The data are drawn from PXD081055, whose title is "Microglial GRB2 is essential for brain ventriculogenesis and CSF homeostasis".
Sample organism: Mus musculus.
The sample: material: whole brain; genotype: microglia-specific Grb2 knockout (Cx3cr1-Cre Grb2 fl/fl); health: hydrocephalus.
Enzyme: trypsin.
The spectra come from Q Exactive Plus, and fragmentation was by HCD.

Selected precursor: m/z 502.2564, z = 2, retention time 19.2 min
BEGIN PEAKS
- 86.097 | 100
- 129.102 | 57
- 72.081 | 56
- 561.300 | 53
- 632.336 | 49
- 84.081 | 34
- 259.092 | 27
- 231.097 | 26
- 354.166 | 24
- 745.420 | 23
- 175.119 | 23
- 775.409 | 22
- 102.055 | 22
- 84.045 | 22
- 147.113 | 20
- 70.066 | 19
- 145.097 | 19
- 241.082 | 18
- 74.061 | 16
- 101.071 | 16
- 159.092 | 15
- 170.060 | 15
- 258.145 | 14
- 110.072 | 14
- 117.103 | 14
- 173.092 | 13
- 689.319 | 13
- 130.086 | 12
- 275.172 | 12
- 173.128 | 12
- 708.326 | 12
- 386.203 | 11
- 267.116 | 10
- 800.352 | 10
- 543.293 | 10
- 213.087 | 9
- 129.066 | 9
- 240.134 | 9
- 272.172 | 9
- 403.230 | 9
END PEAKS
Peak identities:
147.113 → y(1) +K
275.172 → y(2) +Q
403.230 → y(3) +Q
561.300 → y(5) +GT
632.336 → y(6) +A
745.420 → y(7) +L
259.092 → b(2) +EE
129.102 → y(1)-H2O
130.086 → y(1)-NH3
258.145 → y(2)-NH3
386.203 → y(3)-NH3
543.293 → y(5)-H2O
241.082 → b(2)-H2O
354.166 → b(3)-H2O
102.055 → a(1)
231.097 → a(2)
129.066 → AG internal
74.061 → imm T
84.045 → imm E-H2O
84.081 → imm K-NH3
86.097 → imm L/I
101.071 → imm Q
Sequences that fit:
- EELAGTQQK (confidence 99%)
Molecular formula: C41H70N12O17
Calculated mass: 1002.4982 Da
Mass error: +0.1 ppm
Explained intensity: 67%
Cleavages seen: 6 of 8
Source protein: Kinesin light chain 2 (Klc2, O88448)
Position in protein: 111-119
Neutral mass: 1002.498 Da